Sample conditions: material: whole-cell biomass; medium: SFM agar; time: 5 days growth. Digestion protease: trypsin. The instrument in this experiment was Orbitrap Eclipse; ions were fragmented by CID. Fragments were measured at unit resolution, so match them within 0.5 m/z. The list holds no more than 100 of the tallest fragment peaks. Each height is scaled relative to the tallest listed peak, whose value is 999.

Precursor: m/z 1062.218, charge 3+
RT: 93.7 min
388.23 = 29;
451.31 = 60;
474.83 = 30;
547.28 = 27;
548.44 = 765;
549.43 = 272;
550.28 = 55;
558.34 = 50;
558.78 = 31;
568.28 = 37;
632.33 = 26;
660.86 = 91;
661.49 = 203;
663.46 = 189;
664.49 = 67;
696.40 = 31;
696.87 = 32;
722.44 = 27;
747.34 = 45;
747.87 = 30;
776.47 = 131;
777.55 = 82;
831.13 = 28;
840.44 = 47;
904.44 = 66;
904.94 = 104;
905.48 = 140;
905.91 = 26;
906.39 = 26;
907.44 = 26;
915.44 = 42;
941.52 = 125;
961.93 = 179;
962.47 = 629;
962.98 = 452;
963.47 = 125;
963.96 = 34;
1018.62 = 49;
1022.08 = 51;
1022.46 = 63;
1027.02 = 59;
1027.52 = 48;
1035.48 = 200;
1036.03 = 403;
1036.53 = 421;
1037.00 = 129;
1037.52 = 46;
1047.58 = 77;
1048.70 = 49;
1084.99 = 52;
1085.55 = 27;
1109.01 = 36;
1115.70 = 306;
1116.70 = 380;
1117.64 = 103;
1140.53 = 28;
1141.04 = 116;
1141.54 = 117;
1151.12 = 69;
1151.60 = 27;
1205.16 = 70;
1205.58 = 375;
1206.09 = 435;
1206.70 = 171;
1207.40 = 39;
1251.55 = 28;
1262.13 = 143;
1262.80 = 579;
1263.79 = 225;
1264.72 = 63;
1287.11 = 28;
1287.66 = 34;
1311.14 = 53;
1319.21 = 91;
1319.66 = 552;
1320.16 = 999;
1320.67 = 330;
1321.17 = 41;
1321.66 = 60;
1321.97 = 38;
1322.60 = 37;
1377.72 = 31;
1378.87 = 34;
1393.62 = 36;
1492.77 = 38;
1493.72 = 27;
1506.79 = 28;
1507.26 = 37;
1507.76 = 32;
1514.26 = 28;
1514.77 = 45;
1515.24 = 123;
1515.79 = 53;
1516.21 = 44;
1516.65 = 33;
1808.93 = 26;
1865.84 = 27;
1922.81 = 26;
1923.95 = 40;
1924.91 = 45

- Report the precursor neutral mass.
  3183.632 Da, i.e. (m/z − 1.00728) × 3.

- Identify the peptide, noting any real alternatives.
  [TMTpro]-RFNPEVSADATWEDFPLEIDPK[TMTpro] (0.99)

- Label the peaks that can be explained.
  451.31 y1+, 474.83 b5++, 548.44 y2+, 549.43 y2+ M+1, 558.34 y7++, 660.86 b9++, 663.46 y3+, 664.49 y3+ M+1, 696.40 b10++, 722.44 b3+, 776.47 y4+, 777.55 y4+ M+1, 904.94 b13++, 905.48 y5+, 961.93 b14++, 1018.62 y6+, 1035.48 b15++, 1047.58 b6+, 1048.70 b6+ M+1, 1115.70 y7+, 1116.70 b7-H2O+, 1141.04 b17++, 1205.16 b18++, 1262.13 b19++, 1262.80 y8+, 1263.79 y8+ M+1, 1319.21 b20++, 1377.72 y9+, 1492.77 b11+, 1493.72 b11+ M+1, 1506.79 y10+

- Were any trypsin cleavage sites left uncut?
  The peptide has 1, after R1.